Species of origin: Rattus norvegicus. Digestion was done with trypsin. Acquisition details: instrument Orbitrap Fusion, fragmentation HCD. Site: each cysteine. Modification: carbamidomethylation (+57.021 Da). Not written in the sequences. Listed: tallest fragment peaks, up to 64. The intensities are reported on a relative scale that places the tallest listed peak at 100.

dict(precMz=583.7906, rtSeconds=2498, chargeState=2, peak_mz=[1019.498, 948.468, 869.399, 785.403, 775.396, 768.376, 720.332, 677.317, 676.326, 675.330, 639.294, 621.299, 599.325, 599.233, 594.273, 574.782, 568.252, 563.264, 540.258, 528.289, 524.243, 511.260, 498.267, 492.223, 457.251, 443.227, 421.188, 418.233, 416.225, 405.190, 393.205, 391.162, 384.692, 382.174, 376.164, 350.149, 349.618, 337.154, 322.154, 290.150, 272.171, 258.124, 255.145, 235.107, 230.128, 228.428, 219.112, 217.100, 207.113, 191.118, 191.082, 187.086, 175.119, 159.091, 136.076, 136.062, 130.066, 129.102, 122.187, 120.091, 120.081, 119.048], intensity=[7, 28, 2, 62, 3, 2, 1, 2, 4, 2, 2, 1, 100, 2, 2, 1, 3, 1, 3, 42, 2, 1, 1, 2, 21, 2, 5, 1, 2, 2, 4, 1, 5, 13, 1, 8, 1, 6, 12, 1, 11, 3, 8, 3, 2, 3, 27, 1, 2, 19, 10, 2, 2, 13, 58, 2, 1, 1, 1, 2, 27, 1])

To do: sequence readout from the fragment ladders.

Precursor record: m/z 583.7906 | charge 2+ | neutral mass 1165.567 Da.

y series read C-terminus first; origin at water plus a proton (19.018):
y1 175.119: +156.101 = R
y2 272.171: +97.052 = P
y4 457.251: +185.080 = a gap that may be A + N, or G + Q (this step gives no order)
y5 528.289: +71.038 = A
y6 599.325: +71.036 = A
y7 785.403: +186.078 = W
y8 948.468: +163.065 = Y
y9 1019.498: +71.030 = A
Between the last y ion and the whole peptide (MH+): 147.08 = F

b-ion ladder, read starting at the N-terminus, from a single proton (1.007):
b2 219.112: +218.105 = a gap that may be A + F (this step gives no order)
b3 382.174: +163.062 = Y
b4 568.252: +186.078 = W
b5 639.294: +71.042 = A

Together the steps give FAYWAA<185.080>PR, with each open stretch written as its mass.

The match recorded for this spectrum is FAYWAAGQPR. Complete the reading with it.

185.080 Da is GQ, whose residues add up to 185.080.
Peptide mass: 1165.567 Da (calculated).

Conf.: secure
Interpreted peaks: 120.081 = immonium F | 136.076 = immonium Y | 159.091 = immonium W | 175.119 = y(1) | 191.118 = a(2) | 207.113 = internal AY-CO | 219.112 = b(2) | 230.128 = internal WA-CO | 235.107 = internal AY | 255.145 = y(2)-NH3 | 258.124 = internal WA | 272.171 = y(2) | 322.154 = internal YW-CO | 350.149 = internal YW | 382.174 = b(3) | 384.692 = y(7)-NH3++ | 393.205 = y(7)++ | 421.188 = internal AYW | 457.251 = y(4) | 492.223 = internal AYWA | 511.260 = y(5)-NH3 | 528.289 = y(5) | 540.258 = a(4) | 568.252 = b(4) | 574.782 = precursor-H2O++ | 599.325 = y(6) | 639.294 = b(5) | 768.376 = y(7)-NH3 | 785.403 = y(7) | 948.468 = y(8) | 1019.498 = y(9)